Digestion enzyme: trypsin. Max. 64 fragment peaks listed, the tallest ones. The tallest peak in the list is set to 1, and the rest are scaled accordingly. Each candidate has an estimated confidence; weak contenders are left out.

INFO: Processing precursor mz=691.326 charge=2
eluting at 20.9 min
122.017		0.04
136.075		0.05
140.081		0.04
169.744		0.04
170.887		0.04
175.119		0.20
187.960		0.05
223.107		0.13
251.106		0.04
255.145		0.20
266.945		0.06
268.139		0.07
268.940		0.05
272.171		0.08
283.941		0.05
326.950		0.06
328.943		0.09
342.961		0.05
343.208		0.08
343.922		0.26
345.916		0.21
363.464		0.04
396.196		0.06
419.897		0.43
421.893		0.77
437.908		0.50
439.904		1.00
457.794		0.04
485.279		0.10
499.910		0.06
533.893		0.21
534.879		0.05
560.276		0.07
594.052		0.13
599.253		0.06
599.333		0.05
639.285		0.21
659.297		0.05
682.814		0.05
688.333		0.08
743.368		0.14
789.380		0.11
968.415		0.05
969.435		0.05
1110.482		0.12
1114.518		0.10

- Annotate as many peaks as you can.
  175.119 [y1+], 255.145 [y2-NH3+], 268.139 [b2+], 272.171 [y2+], 343.208 [y3+], 396.196 [b3+], 485.279 [y5+], 639.285 [b5+], 682.814 [precursor-NH3++], 743.368 [y7+], 968.415 [b8+], 969.435 [y9-NH3+], 1110.482 [b10+], 1114.518 [y10+]

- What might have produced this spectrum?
  [-17.0265]-QRQQDEEAAAPR
Chance of being right: 99%

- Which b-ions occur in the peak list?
  b2, b3, b5, b8 and b10.

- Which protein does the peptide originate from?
  Kinesin motor domain-containing protein (PTSG_00960, F2TXZ8, Salpingoeca rosetta), residues 99 to 110.